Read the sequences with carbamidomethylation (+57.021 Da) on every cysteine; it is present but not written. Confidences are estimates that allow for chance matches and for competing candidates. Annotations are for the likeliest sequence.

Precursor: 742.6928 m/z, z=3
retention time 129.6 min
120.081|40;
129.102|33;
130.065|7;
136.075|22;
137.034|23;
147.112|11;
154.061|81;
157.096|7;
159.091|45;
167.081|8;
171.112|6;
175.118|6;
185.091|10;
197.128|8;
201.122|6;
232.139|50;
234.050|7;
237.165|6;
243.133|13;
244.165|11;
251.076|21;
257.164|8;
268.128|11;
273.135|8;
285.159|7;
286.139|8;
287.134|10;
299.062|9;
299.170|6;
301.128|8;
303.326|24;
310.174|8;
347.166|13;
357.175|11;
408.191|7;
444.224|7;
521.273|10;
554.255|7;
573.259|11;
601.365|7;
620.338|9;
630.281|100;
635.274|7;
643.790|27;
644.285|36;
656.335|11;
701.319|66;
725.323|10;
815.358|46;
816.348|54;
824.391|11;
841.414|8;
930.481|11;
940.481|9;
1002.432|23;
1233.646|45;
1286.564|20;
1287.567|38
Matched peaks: int. PS-CO at 157.096; W immonium at 159.091; int. PS-H2O at 167.081; int. AV at 171.112; y1 at 175.118; int. PS at 185.091; int. VP at 197.128; y2 at 232.139; b2 at 243.133; int. PST-H2O at 268.128; int. NW-CO at 273.135; int. PST at 286.139; y5(2+) at 287.134; int. QAV at 299.170; int. NW at 301.128; y3 at 347.166; b3 at 357.175; y5 at 573.259; y6 at 630.281; y12-NH3(2+) at 635.274; y12(2+) at 643.790; y12(2+) M+1 at 644.285; y7 at 701.319; b6-NH3 at 725.323; y8 at 815.358; b7-NH3 at 824.391; b7 at 841.414; b8 at 940.481; y12 at 1286.564
Top candidate: IENWQAVVPSTWNAGPEDGR
Probability correct: 99%
Lower-ranked matches: n/a
Modified residues: none
Molecular formula: C98H144N28O32
Error: +2.9 ppm
Share of listed intensity explained: 51%
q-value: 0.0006
Measured neutral mass: 2225.057 Da

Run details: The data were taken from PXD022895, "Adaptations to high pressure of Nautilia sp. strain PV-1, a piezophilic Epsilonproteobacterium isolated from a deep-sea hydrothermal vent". Sample species: Nautilia sp. PV-1. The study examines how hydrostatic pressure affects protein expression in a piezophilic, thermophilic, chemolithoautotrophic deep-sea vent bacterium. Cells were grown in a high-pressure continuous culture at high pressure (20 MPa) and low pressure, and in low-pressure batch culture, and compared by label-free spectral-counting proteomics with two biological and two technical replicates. Experimental condition: strain: PV-1; material: cells; genome: NZ_CP026530. Proteins were subjected to digestion with trypsin. The instrument in this experiment was Q Exactive HF.